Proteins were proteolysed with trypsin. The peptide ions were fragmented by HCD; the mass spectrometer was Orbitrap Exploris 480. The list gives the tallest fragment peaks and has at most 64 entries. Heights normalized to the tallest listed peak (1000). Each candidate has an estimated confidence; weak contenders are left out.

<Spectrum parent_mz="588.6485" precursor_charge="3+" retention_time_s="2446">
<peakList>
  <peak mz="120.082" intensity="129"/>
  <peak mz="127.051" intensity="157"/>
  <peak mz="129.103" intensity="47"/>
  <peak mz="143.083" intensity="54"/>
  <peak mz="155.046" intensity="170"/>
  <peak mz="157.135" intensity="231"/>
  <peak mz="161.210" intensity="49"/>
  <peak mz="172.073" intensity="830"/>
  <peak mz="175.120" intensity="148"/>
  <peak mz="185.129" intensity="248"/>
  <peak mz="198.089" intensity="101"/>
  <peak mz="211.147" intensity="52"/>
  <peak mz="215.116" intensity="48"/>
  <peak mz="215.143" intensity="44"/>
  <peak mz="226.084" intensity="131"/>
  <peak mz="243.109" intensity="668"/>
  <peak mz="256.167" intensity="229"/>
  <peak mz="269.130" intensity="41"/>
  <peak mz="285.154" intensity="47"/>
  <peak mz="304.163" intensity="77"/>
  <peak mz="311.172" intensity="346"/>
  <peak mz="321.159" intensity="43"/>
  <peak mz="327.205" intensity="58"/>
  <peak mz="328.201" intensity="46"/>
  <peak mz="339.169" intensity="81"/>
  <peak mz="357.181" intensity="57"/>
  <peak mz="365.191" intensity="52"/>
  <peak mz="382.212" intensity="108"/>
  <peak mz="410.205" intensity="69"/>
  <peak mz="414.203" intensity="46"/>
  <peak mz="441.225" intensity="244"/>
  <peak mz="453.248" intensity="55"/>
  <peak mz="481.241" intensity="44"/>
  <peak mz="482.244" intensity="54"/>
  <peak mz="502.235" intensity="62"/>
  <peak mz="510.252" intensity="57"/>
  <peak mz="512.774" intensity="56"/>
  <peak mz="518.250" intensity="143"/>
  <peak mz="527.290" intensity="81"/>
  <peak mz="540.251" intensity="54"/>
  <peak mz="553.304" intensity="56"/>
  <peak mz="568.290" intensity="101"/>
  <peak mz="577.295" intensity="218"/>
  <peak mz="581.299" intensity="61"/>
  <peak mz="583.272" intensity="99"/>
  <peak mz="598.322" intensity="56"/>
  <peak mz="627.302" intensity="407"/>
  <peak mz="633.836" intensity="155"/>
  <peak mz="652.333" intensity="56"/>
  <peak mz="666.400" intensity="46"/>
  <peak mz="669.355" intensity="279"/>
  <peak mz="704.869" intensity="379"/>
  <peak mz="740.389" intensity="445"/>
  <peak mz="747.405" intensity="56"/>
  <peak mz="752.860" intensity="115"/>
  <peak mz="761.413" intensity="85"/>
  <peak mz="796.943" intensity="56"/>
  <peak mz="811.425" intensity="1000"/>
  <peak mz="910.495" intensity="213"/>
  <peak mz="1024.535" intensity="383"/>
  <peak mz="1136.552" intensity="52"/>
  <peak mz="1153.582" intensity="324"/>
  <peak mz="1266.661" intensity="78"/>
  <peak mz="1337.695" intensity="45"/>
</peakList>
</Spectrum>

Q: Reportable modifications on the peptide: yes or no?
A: No reportable modification.

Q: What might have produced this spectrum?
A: GNALAALENVALWHER [99%]

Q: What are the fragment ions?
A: internal AA at 143.083 | b2-NH3 at 155.046 | internal AL-CO at 157.135 | b2 at 172.073 | y1 at 175.120 | internal AL at 185.129 | a3 at 215.116 | b3-NH3 at 226.084 | b3 at 243.109 | internal ALA at 256.167 | y2 at 304.163 | internal ALAA at 327.205 | b4-NH3 at 339.169 | internal LEN at 357.181 | b5-NH3 at 410.205 | internal ENVA at 414.203 | y3 at 441.225 | b6-NH3 at 481.241 | y8++ at 512.774 | y9-H2O++ at 568.290 | y9++ at 577.295 | y4 at 627.302 | y10++ at 633.836 | y11++ at 669.355 | y12++ at 704.869 | b8 at 740.389 | y13++ at 761.413 | y14++ at 796.943 | y6 at 811.425 | y7 at 910.495 | b11 at 1024.535 | y9-NH3 at 1136.552 | y9 at 1153.582 | y10 at 1266.661 | y11 at 1337.695

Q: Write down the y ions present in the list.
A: y1, y2, y3, y4, y6, y7, y8, y9, y10, y11, y12, y13 and y14.

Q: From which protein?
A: Adenylosuccinate lyase (SAMN02745219_02436, A0A1M6IVM6, Desulfofundulus thermosubterraneus), residues 286 to 301.